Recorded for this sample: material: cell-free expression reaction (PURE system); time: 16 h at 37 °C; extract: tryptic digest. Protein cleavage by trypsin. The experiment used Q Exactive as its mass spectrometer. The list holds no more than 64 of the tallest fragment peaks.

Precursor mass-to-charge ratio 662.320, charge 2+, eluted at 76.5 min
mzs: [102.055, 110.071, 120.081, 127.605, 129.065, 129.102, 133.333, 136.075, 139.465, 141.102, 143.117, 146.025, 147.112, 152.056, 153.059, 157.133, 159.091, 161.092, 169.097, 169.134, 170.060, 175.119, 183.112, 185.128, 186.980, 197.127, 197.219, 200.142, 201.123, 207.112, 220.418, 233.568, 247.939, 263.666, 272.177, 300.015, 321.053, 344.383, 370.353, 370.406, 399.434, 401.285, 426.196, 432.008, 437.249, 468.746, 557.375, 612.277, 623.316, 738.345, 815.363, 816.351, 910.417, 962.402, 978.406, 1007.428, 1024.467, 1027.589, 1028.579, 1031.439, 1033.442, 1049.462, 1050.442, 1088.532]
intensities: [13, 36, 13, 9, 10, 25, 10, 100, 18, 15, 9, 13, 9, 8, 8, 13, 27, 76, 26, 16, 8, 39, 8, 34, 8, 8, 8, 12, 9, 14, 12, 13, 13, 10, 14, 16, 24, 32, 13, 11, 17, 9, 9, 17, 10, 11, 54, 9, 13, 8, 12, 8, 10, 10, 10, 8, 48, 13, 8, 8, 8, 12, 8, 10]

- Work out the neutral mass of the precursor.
  It is 1322.625 Da, since (m/z − 1.00728) × 2 gives that value.

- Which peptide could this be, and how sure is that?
  WINTADADVYR
Posterior probability: 0.99

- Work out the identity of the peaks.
  136.075 imm(Y), 159.091 imm(W), 175.119 y1, 272.177 a2, 437.249 y3, 623.316 y5, 738.345 y6, 910.417 y8, 1007.428 y9-NH3, 1024.467 y9

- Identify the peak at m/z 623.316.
  The ion y5 gives the peak at m/z 623.316; it corresponds to the last 5 residues (ADVYR), charge 1+.

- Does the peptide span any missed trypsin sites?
  Missed cleavages: none.